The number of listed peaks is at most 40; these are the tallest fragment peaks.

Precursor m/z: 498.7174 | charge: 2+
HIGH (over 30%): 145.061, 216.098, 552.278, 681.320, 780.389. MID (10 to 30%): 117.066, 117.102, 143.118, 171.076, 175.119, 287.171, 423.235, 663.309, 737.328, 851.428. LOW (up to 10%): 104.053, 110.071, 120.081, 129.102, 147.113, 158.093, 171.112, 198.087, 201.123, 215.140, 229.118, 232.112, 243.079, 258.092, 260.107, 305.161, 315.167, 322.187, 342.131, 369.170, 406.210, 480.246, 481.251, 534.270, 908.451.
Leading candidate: VC(+57.02)PC(+57.02)FGEK
P(correct): 90%
Formula: C42H65N11O13S2
Theoretical neutral mass: 995.4205 Da
Mass error: -0.2 ppm
Bond coverage: 3 of 7
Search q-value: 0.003
Precursor neutral mass: 995.420 Da
Stretches of unproven order: V1-C2, P3-C4, F5-E7
Matched peaks: 737.33 (y6), 315.17 (y3-H2O), 129.10 (y1-H2O), 120.08 (imm F), 147.11 (y1), 480.25 (y4), 260.11 (b2), 232.11 (a2), 369.17 (y6²⁺)
Probable second peptide in the scan: SGAVEETFR, 2+, precursor 498.24. Ions: 145.06 (b2), 175.12 (y1), 216.10 (b3), 322.19 (y2), 423.24 (y3), 552.28 (y4), 681.32 (y5), 780.39 (y6), 851.43 (y7), 908.45 (y8)

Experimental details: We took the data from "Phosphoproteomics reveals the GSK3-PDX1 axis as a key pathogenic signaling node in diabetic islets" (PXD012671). Species in the dataset: Homo sapiens and Mus musculus. Sample conditions: material: pancreatic islets. The peptides result from digestion with trypsin. Setup: Q Exactive, HCD.